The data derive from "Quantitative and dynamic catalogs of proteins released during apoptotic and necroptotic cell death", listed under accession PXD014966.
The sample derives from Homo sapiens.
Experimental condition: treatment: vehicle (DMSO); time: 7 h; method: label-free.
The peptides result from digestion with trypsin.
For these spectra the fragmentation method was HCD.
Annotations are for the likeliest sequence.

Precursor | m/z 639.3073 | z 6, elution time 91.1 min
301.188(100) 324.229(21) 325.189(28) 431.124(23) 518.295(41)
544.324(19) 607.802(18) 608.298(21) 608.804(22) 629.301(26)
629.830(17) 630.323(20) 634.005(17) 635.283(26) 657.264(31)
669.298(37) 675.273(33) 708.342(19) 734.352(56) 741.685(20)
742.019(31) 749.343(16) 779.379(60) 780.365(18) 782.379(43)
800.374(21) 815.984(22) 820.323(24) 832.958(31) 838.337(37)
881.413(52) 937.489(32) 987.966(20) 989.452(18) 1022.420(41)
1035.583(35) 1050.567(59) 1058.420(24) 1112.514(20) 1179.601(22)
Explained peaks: y3 at 301.188, y15(2+) at 881.413, y17(2+) at 987.966, y19(3+) at 741.685, y20(3+) at 779.379, b6 at 675.273, b7 at 838.337, b9 at 1058.420, b6-H2O at 657.264, b7-H2O at 820.323, internal PLN at 325.189, y19(3+)+i at 742.019
Rank 1: GHETYSYYGPLNLLTFNVGYHNEHHDFPNIPGK
Confidence: very likely
Modified residues: none | Chemical formula: C177H244N46O51 | Calculated monoisotopic mass: 3829.7914 Da | Precursor error: +2.3 ppm | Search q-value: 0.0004 | Protein: Sphingolipid delta(4)-desaturase DES1 (DEGS1, O15121) | Location: 239-271 | Neutral mass: 3829.800 Da | Order not shown by the fragments: G1-S6, Y8-G9, P10-L13, T15-F16, N17-V18, G19-I30, P31-K33